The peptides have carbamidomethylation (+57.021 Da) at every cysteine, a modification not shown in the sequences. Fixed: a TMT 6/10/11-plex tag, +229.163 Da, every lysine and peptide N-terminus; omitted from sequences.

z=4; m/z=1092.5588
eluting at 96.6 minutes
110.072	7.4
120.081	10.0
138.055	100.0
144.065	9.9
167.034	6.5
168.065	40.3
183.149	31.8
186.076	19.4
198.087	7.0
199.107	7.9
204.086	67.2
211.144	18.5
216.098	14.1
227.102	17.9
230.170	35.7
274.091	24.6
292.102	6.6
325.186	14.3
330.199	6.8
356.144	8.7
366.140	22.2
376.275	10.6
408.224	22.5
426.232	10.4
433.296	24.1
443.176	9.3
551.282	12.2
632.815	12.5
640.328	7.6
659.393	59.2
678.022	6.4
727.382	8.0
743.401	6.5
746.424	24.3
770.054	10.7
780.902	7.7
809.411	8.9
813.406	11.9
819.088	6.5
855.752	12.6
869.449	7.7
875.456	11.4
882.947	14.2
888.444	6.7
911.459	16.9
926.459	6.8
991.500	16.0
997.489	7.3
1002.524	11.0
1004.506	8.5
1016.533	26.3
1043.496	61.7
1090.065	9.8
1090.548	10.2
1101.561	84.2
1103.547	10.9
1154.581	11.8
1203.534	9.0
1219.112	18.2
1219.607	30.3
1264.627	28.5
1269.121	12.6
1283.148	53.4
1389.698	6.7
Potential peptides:
1. YGHGVSEEDKGFGPIFEEQPINTIYPEESPEGK: 0.99
Mods: only the fixed ones; Calculated monoisotopic mass: 4366.1890 Da; Error: +3.9 ppm; Intensity explained: 60%
Peak labels: 110.072 -> imm. H, 120.081 -> imm. F, 183.149 -> int(PI-CO), 198.087 -> int(NT-H2O), 199.107 -> int(PE-CO), 211.144 -> int(PI), 216.098 -> int(NT), 227.102 -> int(PE), 230.170 -> whole tag, 325.186 -> int(PIN), 330.199 -> y4++, 356.144 -> int(PEE), 376.275 -> y1, 426.232 -> int(PINT), 433.296 -> y2, 443.176 -> int(PEES), 551.282 -> y8++, 632.815 -> y9++, 640.328 -> b14+++, 659.393 -> y4, 678.022 -> b15+++, 743.401 -> b5, 746.424 -> y5, 770.054 -> b17+++, 780.902 -> b10++, 809.411 -> b11++, 855.752 -> b19+++, 875.456 -> y6, 882.947 -> b12++, 911.459 -> b13++, 997.489 -> b23+++, 1004.506 -> y7, 1016.533 -> b15++, 1090.065 -> b16++, 1101.561 -> y8, 1154.581 -> b17++, 1203.534 -> b9, 1219.112 -> b18++, 1219.607 -> b18++ isotope, 1264.627 -> y9, 1283.148 -> b19++

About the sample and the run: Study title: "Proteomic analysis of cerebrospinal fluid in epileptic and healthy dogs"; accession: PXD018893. The sample derives from Canis lupus familiaris. Conditions of this sample: material: cerebrospinal fluid. Proteins were cut into peptides with trypsin. Instrument | Q Exactive Plus.